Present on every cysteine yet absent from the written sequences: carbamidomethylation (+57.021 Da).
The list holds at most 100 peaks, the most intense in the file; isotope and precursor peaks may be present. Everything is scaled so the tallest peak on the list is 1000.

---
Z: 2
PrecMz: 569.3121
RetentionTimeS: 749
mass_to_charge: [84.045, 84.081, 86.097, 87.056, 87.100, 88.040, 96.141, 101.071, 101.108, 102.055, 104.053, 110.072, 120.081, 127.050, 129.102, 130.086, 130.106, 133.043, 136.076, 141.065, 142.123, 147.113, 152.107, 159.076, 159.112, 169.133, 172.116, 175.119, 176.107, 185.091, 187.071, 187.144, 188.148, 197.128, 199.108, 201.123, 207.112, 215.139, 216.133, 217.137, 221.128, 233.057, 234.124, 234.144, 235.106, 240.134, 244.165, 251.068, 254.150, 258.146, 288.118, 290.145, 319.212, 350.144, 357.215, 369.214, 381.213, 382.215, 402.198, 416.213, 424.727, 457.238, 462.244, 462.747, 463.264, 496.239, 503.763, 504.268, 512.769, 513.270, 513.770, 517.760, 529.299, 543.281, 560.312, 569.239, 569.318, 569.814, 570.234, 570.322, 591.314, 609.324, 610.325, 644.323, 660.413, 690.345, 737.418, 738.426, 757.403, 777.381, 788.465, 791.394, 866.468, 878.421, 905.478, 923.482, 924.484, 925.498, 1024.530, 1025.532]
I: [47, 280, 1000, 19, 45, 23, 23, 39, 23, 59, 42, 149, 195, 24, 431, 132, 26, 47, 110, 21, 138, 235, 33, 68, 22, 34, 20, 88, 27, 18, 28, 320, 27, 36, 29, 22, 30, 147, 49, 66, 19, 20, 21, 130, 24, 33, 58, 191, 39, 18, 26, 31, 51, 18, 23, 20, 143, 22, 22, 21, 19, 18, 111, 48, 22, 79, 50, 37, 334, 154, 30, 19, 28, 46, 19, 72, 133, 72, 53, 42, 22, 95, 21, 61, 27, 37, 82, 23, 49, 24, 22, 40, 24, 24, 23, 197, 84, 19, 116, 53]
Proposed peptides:
- ITGEKLDFSK | confident
Calculated mass: 1136.6077 Da
Mass error: +1.7 ppm
Explained intensity: 72%
Measured neutral mass: 1136.610 Da
Residues whose order the peaks leave open: none
Peak labels: immonium L/I at 86.097 | y1-H2O at 129.102 | y9^2+ at 512.769 | a2 at 187.144 | immonium K-NH3 at 84.081 | y1 at 147.113 | y8 at 923.482 | immonium F at 120.081 | y9^2+ iso1 at 513.270 | b2 at 215.139 | y3 at 381.213 | y1-NH3 at 130.086 | y2 at 234.144 | y9 at 1024.530 | y8^2+ at 462.244 | y5 at 609.324 | y8 iso1 at 924.484 | y6 at 737.418 | y4 at 496.239 | internal TG at 159.076 | immonium E at 102.055 | a3 at 244.165 | y9 iso1 at 1025.532 | y9-H2O^2+ at 503.763 | y2-H2O at 216.133 | b7 at 757.403 | y8^2+ iso1 at 462.747 | immonium E-H2O at 84.045 | immonium L/I iso1 at 87.100 | b3-H2O at 254.150 | y9-H2O^2+ iso1 at 504.268 | b2-H2O at 197.128 | internal EK-H2O at 240.134 | y9^2+ iso2 at 513.770 | internal FS-CO at 207.112 | internal GE at 187.071 | b5 at 529.299 | a2 iso1 at 188.148 | y1-H2O iso1 at 130.106 | internal TGE at 288.118 | internal FS at 235.106 | y7 at 866.468 | y8-H2O at 905.478 | immonium D at 88.040 | internal KLD at 357.215 | y6 iso1 at 738.426 | immonium K at 101.108 | y3 iso1 at 382.215 | y5-H2O at 591.314 | internal TG-H2O at 141.065 | internal TGEK at 416.213 | y5 iso1 at 610.325 | y6^2+ at 369.214 | y7-H2O^2+ at 424.727 | internal EK at 258.146

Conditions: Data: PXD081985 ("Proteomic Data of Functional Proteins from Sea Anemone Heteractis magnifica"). Sample details: organism: Heteractis magnifica; material: tentacle tissue. The peptides result from digestion with trypsin. Recorded with HCD fragmentation (instrument: Q Exactive).